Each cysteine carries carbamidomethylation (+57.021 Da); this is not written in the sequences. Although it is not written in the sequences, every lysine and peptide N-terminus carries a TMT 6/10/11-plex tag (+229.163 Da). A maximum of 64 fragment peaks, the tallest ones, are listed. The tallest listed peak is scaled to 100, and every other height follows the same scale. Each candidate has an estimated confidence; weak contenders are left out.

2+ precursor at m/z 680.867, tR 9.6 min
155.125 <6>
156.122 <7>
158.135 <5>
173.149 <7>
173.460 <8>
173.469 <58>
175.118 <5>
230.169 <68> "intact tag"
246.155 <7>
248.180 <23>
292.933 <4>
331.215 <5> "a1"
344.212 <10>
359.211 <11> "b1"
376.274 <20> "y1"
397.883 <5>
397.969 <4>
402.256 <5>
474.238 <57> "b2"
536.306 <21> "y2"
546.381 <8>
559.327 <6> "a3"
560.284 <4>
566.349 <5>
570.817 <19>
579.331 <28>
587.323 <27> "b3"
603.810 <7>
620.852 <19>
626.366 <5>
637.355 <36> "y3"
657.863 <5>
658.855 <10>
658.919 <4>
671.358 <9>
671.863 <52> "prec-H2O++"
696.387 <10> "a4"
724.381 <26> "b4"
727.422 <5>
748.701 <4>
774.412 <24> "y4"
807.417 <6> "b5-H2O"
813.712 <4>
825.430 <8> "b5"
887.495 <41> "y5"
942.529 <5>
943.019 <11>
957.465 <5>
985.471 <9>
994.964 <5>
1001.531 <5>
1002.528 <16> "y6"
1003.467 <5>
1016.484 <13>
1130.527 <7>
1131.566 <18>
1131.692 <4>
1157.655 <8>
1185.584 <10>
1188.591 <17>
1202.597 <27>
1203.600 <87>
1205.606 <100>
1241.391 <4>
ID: EDLHTCK
How sure: 0.99
Other contenders: none in contention
Modified residues: only the fixed ones
Protein: Amidohydrolase-related domain-containing protein (CTHT_0019320, G0S318)
Order not shown by the fragments: none

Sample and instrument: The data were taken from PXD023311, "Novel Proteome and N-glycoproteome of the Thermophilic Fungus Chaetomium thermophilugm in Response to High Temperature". In terms of species, the sample is from Thermochaetoides thermophila. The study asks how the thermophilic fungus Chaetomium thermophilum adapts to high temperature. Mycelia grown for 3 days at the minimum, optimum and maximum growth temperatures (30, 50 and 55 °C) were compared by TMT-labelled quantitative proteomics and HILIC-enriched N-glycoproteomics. Sample conditions: strain: CGMCC 3.17990; material: mycelium; medium: CCM medium; time: 3 days growth; temperature: 30, 50 and 55 °C mixed in one TMT set; fraction: 8. Peptides were generated by digestion with trypsin. Instrument and fragmentation method: Q Exactive Plus, HCD.